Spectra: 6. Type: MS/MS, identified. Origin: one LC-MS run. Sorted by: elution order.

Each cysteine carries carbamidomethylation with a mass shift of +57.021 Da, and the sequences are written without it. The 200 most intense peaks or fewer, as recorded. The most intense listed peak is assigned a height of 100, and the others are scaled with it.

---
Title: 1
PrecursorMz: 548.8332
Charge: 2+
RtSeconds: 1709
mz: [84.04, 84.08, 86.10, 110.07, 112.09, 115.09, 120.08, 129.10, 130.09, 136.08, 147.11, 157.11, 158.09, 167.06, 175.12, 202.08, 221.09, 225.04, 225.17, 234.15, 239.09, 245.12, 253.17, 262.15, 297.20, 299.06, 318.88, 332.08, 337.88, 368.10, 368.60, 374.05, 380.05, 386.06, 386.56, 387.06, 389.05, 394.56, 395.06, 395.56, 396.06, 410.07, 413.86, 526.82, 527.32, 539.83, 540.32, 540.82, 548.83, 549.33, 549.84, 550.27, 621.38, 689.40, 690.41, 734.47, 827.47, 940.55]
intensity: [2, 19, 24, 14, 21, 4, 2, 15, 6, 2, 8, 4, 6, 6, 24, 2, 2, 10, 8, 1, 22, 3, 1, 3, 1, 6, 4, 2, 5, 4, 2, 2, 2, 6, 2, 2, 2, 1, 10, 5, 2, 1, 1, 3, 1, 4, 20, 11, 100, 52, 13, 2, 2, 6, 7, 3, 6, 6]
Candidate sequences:
* RLHTILTSR: very high
Elemental formula: C47H85N17O13
Assigned peaks: imm L/I 86.10, imm H 110.07, imm R-NH3 112.09, y1-H2O 157.11, y1-NH3 158.09, y1 175.12, y2-NH3 245.12, b2-NH3 253.17, y2 262.15, precursor-H2O++ 539.83, precursor-NH3++ 540.32, precursor-NH3++ iso1 540.82, precursor++ 548.83, precursor++ iso1 549.33, precursor++ iso2 549.84, b5 621.38, y6 690.41, b6 734.47, y7 827.47, y8 940.55

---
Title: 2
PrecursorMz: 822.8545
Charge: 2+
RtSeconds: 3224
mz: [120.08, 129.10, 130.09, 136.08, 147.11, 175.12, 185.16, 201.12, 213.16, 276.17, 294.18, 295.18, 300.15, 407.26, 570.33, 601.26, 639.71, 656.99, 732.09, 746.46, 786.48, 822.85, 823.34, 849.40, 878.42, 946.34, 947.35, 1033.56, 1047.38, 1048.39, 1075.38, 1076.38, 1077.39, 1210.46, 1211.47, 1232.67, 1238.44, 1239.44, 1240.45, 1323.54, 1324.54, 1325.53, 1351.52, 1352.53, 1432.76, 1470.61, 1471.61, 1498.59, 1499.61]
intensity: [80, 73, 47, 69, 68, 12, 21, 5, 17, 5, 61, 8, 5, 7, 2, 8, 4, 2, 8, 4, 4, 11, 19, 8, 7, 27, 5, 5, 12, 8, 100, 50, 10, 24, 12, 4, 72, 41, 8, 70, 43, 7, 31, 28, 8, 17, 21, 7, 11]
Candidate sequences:
* (+42.01)-SDDDERGEEYLFK: high
Elemental formula: C70H101N17O29
Assigned peaks: imm F 120.08, y1-H2O 129.10, y1-NH3 130.09, imm Y 136.08, y1 147.11, y2-H2O 276.17, y2 294.18, y2 iso1 295.18, y3 407.26, y4 570.33, precursor++ 822.85, b8 946.34, b8 iso1 947.35, a9 1047.38, a9 iso1 1048.39, b9 1075.38, b9 iso1 1076.38, b9 iso2 1077.39, a10 1210.46, b10 1238.44, b10 iso1 1239.44, b10 iso2 1240.45, a11 1323.54, a11 iso1 1324.54, b11 1351.52, b11 iso1 1352.53, a12 1470.61, a12 iso1 1471.61, b12 1498.59

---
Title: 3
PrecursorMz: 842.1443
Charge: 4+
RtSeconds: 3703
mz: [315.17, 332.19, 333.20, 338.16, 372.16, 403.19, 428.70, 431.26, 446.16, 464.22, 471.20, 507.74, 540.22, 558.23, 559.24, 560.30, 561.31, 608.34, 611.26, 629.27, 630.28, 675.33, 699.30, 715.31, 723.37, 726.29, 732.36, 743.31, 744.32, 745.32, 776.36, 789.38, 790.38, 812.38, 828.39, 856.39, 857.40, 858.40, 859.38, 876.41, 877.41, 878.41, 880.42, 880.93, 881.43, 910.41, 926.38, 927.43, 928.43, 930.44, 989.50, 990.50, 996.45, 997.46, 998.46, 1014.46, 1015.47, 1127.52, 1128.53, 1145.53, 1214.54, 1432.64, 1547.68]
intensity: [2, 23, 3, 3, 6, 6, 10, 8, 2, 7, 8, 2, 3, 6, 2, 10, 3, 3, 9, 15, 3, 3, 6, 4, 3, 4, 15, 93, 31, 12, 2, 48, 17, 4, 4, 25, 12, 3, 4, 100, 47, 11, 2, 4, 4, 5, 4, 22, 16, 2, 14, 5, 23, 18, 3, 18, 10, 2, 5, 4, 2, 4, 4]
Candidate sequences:
* HAFDSANLASMSSLDLKGDNSGGTISGGDEVNAK: very high
Elemental formula: C138H221N41O55S
Assigned peaks: y3-NH3 315.17, y3 332.19, y3 iso1 333.20, b3-H2O 338.16, b7++ 372.16, SSLD internal 403.19, b8++ 428.70, y4 431.26, b9++ 464.22, b4 471.20, b10++ 507.74, b5-H2O 540.22, b5 558.23, b5 iso1 559.24, y5 560.30, y5 iso1 561.31, b6-H2O 611.26, b6 629.27, y6 675.33, a7 715.31, b7-NH3 726.29, y7 732.36, b7 743.31, b7 iso1 744.32, b7 iso2 745.32, y8 789.38, y8 iso1 790.38, b8 856.39, b8 iso1 857.40, b8 iso2 858.40, y9-NH3 859.38, y9 876.41, y9 iso1 877.41, y9 iso2 878.41, b9-NH3 910.41, b9 927.43, b9 iso1 928.43, y10 989.50, y10 iso1 990.50, b10-H2O 996.45, b10-H2O iso1 997.46, b10-H2O iso2 998.46, b10 1014.46, b10 iso1 1015.47, b12-H2O 1214.54, b14 1432.64, b15 1547.68

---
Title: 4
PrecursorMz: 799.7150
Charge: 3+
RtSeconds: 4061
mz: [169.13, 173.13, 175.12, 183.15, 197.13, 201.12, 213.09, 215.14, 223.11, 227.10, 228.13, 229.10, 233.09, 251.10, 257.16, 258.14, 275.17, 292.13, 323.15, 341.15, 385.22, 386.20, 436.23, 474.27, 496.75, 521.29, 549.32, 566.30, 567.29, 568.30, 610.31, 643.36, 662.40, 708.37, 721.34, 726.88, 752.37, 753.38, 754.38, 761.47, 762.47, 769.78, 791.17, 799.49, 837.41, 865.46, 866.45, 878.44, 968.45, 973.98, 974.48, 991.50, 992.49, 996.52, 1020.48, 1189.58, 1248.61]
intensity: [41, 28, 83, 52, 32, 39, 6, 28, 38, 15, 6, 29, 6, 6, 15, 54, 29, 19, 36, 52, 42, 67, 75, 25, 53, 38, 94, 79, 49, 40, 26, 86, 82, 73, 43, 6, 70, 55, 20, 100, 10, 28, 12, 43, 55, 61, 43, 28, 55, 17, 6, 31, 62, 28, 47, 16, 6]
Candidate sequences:
* GAHGIIIVYDCTEMESFNNVK: high
Elemental formula: C104H161N27O34S2; Organism: Arabidopsis thaliana
Assigned peaks: b4 323.15, b5 436.23, y4 474.27, b6 549.32, b7 662.40, y6 708.37, b8 761.47, b8 iso1 762.47, y7 837.41, y8 968.45

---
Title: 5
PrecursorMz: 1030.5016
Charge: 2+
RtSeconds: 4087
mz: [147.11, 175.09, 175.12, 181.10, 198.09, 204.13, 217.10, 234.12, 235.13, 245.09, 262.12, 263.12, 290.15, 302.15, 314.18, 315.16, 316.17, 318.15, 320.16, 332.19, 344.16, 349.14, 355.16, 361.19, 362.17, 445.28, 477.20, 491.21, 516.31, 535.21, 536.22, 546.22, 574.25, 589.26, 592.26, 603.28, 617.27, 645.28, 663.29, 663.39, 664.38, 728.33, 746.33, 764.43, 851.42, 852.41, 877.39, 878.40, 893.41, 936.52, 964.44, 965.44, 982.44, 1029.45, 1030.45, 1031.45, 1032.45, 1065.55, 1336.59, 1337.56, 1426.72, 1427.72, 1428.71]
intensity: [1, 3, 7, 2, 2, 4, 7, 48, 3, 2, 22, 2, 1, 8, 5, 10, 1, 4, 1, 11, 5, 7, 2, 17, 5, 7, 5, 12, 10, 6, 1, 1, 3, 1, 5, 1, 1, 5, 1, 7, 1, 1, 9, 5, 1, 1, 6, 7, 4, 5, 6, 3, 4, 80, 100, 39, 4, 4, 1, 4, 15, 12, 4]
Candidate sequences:
* NFVDGTPTYETATFAIQGK: very high
Elemental formula: C93H138N22O31
Assigned peaks: y1 147.11, y2 204.13, a2 234.12, a2 iso1 235.13, b2-NH3 245.09, b2 262.12, b2 iso1 263.12, ATF-H2O internal 302.15, y3-H2O 314.18, y3-NH3 315.16, y3-NH3 iso1 316.17, ATF internal 320.16, y3 332.19, b3-NH3 344.16, b3 361.19, FVD internal 362.17, y4 445.28, PTYE internal 491.21, y5 516.31, PTYETA internal 663.29, y7 764.43, y9 936.52, y10 1065.55, y13 1426.72, y13 iso1 1427.72

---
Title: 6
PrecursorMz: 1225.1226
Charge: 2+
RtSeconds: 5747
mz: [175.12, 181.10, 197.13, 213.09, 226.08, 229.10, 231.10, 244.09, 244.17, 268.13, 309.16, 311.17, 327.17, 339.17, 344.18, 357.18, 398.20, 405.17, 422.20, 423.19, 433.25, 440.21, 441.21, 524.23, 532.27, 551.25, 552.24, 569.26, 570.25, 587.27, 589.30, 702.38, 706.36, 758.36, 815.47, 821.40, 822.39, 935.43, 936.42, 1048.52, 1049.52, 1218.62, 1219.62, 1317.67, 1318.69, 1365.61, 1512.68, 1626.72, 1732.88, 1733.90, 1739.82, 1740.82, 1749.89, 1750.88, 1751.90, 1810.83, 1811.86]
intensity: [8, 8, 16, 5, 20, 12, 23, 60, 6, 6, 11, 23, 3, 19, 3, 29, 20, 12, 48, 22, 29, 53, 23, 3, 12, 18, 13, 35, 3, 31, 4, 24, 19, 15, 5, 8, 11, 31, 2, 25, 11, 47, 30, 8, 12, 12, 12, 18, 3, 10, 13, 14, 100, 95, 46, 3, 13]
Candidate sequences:
* ENLTEIPSTFVGIINDCITANK: very high
Elemental formula: C106H173N27O37S
Assigned peaks: TE-H2O internal 213.09, b2-H2O 226.08, TE internal 231.10, b2 244.09, b3-H2O 339.17, LTE internal 344.18, b3 357.18, y4 433.25, b4-H2O 440.21, b5-H2O 569.26, b5-NH3 570.25, b5 587.27, PSTFVG internal 589.30, y6 706.36, y8 935.43, y9 1048.52, y9 iso1 1049.52, y11 1218.62, y11 iso1 1219.62, y16-NH3 1732.88, y16 1749.89, y16 iso1 1750.88, y16 iso2 1751.90

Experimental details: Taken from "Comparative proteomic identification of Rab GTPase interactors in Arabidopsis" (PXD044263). The sample under study is from Arabidopsis thaliana. Conditions of this sample: strain: Col-0; material: roots; treatment: naphthyl acetic acid; dose: 5 µM; time: 3 days after treatment (17 days growth); medium: 0.3x Murashige and Skoog, 1% sucrose, liquid; extract: anti-GFP co-immunoprecipitation of crosslinked microsomes. The digest was prepared with trypsin. These spectra were measured on Q Exactive.